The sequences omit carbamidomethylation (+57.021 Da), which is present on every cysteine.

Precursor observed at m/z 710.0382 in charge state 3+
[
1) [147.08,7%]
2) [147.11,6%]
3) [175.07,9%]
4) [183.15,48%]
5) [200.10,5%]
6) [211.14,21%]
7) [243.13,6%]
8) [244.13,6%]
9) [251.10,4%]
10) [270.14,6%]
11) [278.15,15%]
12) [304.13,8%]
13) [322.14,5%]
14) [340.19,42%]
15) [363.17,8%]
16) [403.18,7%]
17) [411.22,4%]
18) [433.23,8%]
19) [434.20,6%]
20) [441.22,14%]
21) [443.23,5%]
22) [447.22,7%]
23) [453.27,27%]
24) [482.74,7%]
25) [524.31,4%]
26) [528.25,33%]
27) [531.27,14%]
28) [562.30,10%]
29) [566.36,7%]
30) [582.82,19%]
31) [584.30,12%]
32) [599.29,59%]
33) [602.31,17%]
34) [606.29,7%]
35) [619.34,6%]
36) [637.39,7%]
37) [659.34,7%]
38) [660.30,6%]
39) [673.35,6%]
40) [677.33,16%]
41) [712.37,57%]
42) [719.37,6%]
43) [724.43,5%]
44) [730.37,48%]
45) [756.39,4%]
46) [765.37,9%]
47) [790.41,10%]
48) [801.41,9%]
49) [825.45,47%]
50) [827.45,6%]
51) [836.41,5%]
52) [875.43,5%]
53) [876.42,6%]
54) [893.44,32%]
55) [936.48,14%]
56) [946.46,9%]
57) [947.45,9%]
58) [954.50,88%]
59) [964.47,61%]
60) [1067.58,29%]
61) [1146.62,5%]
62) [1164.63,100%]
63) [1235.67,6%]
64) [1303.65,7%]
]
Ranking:
1) SSIDKAQYAPIELIASYMK - high
Calculated monoisotopic mass: 2127.0922 Da
Precursor mass error: +0.3 ppm
Intensity explained: 89%
Cleavages seen: 16 of 18
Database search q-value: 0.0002
Stretches of unproven order: I3-D4
Fragment assignments: 147.08 a2, 147.11 y1, 175.07 b2, 183.15 internal PI-CO, 200.10 internal AQ, 211.14 internal PI, 243.13 internal IE, 244.13 internal DK, 251.10 internal SY, 270.14 b3-H2O, 278.15 y2, 304.13 internal ASY-H2O, 322.14 internal ASY, 340.19 internal PIE, 363.17 internal AQY, 403.18 b4, 411.22 internal APIE, 434.20 internal AQYA, 441.22 y3, 443.23 internal DKAQ, 447.22 b8^2+, 453.27 internal PIEL, 482.74 b9^2+, 528.25 y4, 531.27 b5, 582.82 y10^2+, 584.30 b6-H2O, 599.29 y5, 602.31 b6, 637.39 internal PIELIA, 712.37 y6, 730.37 b7, 790.41 y14-H2O^2+, 825.45 y7, 875.43 b8-H2O, 876.42 b8-NH3, 893.44 b8, 936.48 y8-H2O, 946.46 b9-H2O, 947.45 b9-NH3, 954.50 y8, 964.47 b9, 1067.58 y9, 1146.62 y10-H2O, 1164.63 y10, 1235.67 y11, 1303.65 b12

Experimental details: Sample source (organism): Segatella baroniae B14. Sample details: strain: B14; material: cells; medium: M2-B. Digestion of the proteins employed trypsin. Acquired on Q Exactive HF with HCD.